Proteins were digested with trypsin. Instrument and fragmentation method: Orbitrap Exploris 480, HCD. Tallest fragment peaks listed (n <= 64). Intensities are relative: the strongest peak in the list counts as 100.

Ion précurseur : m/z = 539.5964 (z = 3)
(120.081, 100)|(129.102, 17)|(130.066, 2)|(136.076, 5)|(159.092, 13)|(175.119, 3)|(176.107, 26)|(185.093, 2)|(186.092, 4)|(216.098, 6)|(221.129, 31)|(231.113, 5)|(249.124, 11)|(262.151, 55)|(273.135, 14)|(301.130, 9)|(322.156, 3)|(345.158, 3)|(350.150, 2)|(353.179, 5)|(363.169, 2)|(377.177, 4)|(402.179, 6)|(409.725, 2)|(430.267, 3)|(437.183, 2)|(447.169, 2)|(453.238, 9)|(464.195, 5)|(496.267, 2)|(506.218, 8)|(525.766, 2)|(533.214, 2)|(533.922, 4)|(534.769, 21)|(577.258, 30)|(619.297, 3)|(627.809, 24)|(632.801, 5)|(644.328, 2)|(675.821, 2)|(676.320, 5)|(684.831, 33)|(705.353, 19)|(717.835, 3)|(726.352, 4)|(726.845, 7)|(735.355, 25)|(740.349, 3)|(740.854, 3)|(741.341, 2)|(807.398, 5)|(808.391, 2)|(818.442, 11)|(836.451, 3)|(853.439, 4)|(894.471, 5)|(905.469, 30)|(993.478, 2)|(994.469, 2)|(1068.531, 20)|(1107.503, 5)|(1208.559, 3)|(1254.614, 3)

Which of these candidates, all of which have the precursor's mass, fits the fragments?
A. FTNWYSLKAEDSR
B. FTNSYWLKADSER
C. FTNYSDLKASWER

A, which is FTNWYSLKAEDSR. The number of matched b and y ions is 19 for A, 13 for B and 7 for C.

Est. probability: 99%
Fragment annotation:
imm. F: 120.081
imm. Y: 136.076
imm. W: 159.092
y1+: 175.119
int(TN): 216.098
a2+: 221.129
b2-H2O+: 231.113
b2+: 249.124
y2+: 262.151
int(NW-CO): 273.135
int(NW): 301.130
int(WY-CO): 322.156
b3-H2O+: 345.158
int(WY): 350.150
y6++: 353.179
b3+: 363.169
y3+: 377.177
int(TNW): 402.179
y7++: 409.725
int(WYS): 437.183
y8++: 453.238
int(NWY): 464.195
y4+: 506.218
y9-H2O++: 525.766
p-NH3+++: 533.922
y9++: 534.769
y5+: 577.258
y10-NH3++: 619.297
y10++: 627.809
y11-H2O++: 675.821
y11-NH3++: 676.320
y11++: 684.831
y6+: 705.353
y12-H2O++: 726.352
y12-NH3++: 726.845
y12++: 735.355
y7+: 818.442
y8+: 905.469
y9+: 1068.531
y10+: 1254.614